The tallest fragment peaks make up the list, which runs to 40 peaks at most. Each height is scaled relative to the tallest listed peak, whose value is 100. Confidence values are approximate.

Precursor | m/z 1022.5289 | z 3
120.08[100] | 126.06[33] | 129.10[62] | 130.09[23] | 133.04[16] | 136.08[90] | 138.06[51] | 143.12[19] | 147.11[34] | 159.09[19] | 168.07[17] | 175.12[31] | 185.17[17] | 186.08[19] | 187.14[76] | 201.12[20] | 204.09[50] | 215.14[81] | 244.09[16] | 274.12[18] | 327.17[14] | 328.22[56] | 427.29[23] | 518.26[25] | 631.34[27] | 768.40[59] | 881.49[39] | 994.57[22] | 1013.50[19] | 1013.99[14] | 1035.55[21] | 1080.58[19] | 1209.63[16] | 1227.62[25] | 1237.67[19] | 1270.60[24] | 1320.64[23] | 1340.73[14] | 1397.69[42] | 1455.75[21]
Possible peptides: {"TLLVVSHDQSFLDNVC[Carbamidomethyl]NEIIHLDQQK": "secure, 99%"}
Chemical formula: C133H213N37O44S
Bond coverage: 15 of 25
Source protein: ATP-binding cassette sub-family F member 1 (101746856, A0A8R2ANH0)
Position in protein: 552-577
Organism: Bombyx mori
Precursor neutral mass: 3064.565 Da
Matched peaks:
120.08  Imm-F
129.10  y1-H2O+
130.09  y1-NH3+
133.04  Imm-C(cam)
147.11  y1+
187.14  a2+
215.14  b2+
244.09  internal-DQ
328.22  b3+
427.29  b4+
518.26  y4+
631.34  y5+
768.40  y6+
881.49  y7+
994.57  y8+
1080.58  b10+
1209.63  b11-H2O+
1237.67  y10+
1270.60  y21++
1340.73  b12+
1397.69  y11+
1455.75  b13+

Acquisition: Organism(s): Bombyx mori. The digestion used trypsin. Acquisition: HCD on Q Exactive HF.